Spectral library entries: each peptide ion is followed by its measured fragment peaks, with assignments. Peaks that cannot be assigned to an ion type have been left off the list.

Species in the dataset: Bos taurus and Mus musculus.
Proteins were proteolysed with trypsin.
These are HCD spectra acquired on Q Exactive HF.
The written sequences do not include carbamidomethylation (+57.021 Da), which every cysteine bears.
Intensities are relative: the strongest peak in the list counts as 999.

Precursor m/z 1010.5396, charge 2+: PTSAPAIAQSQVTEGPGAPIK
-----
(147.1128 218) <y_1+>
(169.0974 417) <internal AP>
(171.1131 203) <a_2+>
(199.1075 293) <b_2+>
(268.1297 615) <b_3-H2O+>
(282.1819 389) <internal PAI>
(286.1400 337) <b_3+>
(327.1662 113) <internal SAPA>
(329.1822 123) <a_4+>
(339.1655 522) <b_4-H2O+>
(353.2196 201) <internal APAI>
(357.1773 465) <b_4+>
(357.2496 798) <y_3+>
(481.2746 167) <internal PAIAQ>
(497.2737 140) <a_6+>
(507.2601 163) <b_6-H2O+>
(525.2681 320) <b_6+>
(582.3615 462) <y_6+>
(610.3514 142) <a_7+>
(638.3539 219) <b_7+>
(639.3826 728) <y_7+>
(768.4280 188) <y_8+>
(832.4538 140) <y_17++>
(869.4677 455) <y_9+>
(968.5363 279) <y_10+>
(1183.6262 602) <y_12+>
(1294.6687 232) <y_13-NH3+>
(1311.6870 288) <y_13+>
(1382.7277 999) <y_14+>
(1495.8018 259) <y_15+>
(1663.9102 901) <y_17+>
-----
Estimated confidence: high, 99%